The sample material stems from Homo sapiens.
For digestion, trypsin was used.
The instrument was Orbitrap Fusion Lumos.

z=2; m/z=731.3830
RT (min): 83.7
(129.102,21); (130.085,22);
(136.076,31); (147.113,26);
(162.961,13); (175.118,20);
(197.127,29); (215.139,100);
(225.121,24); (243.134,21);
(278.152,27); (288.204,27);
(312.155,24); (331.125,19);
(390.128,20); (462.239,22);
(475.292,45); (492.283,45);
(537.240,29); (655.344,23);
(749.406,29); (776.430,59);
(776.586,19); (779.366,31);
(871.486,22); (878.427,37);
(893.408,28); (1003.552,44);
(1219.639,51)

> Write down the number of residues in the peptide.
Its length is 13 residues.

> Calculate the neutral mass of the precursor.
The m/z less the proton mass (1.00728), all multiplied by 2, is 1460.751 Da.

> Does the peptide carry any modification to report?
None to report.

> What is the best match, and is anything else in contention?
#1 ELSENINAVTLMK	very high

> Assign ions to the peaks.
[(147.113, "y(1)+"), (278.152, "y(2)+"), (492.283, "y(4)+"), (776.430, "y(7)+"), (1003.552, "y(9)+"), (1219.639, "y(11)+"), (243.134, "b(2)+"), (129.102, "y(1)-H2O+"), (130.085, "y(1)-NH3+"), (225.121, "b(2)-H2O+"), (312.155, "b(3)-H2O+"), (215.139, "a(2)+"), (331.125, "internal-SEN")]

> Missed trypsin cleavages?
No, none.